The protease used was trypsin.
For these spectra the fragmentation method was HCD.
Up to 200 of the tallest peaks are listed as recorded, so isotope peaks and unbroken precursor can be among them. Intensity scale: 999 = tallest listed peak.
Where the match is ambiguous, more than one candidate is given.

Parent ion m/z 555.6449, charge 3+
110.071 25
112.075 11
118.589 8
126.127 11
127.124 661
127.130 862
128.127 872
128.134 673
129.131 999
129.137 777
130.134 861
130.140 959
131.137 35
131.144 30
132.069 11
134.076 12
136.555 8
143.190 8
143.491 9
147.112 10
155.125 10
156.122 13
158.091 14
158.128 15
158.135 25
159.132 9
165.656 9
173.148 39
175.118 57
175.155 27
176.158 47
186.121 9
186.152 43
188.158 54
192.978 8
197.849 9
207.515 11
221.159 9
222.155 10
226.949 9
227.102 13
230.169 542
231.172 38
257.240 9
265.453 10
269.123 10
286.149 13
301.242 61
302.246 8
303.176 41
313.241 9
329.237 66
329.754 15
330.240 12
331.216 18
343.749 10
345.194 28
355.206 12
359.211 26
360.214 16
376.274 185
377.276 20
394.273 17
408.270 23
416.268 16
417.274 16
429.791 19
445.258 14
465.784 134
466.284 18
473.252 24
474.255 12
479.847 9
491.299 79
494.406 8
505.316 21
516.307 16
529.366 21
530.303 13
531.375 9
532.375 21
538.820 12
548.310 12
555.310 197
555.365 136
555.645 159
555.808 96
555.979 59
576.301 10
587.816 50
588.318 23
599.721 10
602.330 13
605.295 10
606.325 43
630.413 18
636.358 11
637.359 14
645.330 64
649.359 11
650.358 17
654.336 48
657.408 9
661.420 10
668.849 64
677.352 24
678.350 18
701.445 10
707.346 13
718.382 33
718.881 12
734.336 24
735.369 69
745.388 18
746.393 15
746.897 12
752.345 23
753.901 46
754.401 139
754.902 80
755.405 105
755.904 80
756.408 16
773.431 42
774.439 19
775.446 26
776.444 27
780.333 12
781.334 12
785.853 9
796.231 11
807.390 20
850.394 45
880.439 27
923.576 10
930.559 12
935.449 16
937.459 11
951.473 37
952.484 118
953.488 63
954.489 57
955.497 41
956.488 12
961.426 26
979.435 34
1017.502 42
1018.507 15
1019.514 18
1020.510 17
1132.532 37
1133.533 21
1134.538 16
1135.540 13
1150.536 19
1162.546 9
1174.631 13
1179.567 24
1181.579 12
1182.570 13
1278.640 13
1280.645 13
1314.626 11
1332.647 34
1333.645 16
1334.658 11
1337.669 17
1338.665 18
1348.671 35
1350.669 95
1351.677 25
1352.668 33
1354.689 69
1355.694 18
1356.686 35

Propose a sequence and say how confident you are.
(+229.16)-VK(+229.16)EDEDDK(+229.16)
Confidence: confident
Could also be: none close

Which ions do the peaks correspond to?
129.131 reporter, 130.140 reporter, 128.127 reporter, 127.130 reporter, 130.134 reporter, 129.137 reporter, 128.134 reporter, 127.124 reporter, 230.169 tag ion, 376.274 y1, 555.645 parent+++, 465.784 b4++, 491.299 y2, 735.369 y4, 329.237 b1, 645.330 b7++, 668.849 y7++, 301.242 a1, 555.979 parent+++ 13C, 587.816 b6++, 850.394 y5, 606.325 y3, 231.172 tag ion 13C, 131.137 reporter, 979.435 y6, 131.144 reporter, 961.426 y6-H2O, 588.318 y3-H2O, 408.270 b3++, 377.276 y1 13C, 466.284 b4++ 13C, 602.330 K(+229.16)ED internal, 1174.631 b6, 530.303 b5++, 330.240 b1 13C, 930.559 b4, 126.127 reporter, 343.749 b2++, 302.246 a1 13C

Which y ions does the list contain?
y1, y2, y3, y4, y5, y6 and y7.

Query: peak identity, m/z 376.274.
At m/z 376.274 the ion is y1, which denotes the last residue (K), charge 1+.

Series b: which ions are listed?
b1, b2, b3, b4, b5, b6 and b7.

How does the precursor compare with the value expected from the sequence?
Referenced to the computed m/z of 555.6485, the error is -6.5 ppm.